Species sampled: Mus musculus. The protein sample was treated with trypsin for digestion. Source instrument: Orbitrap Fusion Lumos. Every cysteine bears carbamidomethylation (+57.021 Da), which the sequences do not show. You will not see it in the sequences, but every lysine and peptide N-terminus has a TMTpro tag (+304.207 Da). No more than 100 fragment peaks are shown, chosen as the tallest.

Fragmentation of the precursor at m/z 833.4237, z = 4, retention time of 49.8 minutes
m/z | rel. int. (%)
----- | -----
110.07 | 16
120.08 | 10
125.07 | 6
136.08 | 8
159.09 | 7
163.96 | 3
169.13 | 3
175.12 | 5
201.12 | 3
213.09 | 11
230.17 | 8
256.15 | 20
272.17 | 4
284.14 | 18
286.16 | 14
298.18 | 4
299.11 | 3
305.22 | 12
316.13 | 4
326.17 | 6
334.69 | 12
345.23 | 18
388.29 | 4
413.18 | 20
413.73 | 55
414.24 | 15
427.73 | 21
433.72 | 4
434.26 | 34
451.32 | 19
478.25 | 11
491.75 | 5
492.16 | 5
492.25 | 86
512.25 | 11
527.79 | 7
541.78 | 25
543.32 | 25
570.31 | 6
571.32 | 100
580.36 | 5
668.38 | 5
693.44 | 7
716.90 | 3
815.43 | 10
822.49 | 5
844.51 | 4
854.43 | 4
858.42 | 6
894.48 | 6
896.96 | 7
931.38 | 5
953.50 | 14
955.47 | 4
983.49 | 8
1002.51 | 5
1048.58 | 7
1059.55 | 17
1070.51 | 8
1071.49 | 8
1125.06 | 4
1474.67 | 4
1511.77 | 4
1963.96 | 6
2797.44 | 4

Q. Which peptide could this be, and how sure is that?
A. EHPWEVMPDLYFYRDPEEIEK
Posterior probability: 99%

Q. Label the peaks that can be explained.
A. 451.32 [y1], 580.36 [y2], 693.44 [y3], 822.49 [y4], 1048.58 [y6], 815.43 [y10(2+)], 896.96 [y11(2+)], 953.50 [y12(2+)], 1059.55 [y14(2+)], 1125.06 [y15(2+)], 434.26 [b1], 571.32 [b2], 286.16 [b2(2+)], 668.38 [b3], 334.69 [b3(2+)], 427.73 [b4(2+)], 983.49 [b5], 492.25 [b5(2+)], 541.78 [b6(2+)], 1002.51 [y13-NH3(2+)], 543.32 [a2], 213.09 [internal PD], 256.15 [internal PW-CO], 284.14 [internal PW], 316.13 [internal WE], 326.17 [internal PDL], 413.18 [internal PWE], 512.25 [internal PWEV], 110.07 [imm H], 120.08 [imm F], 136.08 [imm Y], 159.09 [imm W], 305.22 [tag ion]

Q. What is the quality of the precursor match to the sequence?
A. Expected m/z 833.4214; deviation +2.8 ppm.

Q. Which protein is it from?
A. Small ribosomal subunit protein uS2 (Rpsa, P14206), residues 192 to 212.

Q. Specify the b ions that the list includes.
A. b1, b2, b3, b4, b5 and b6.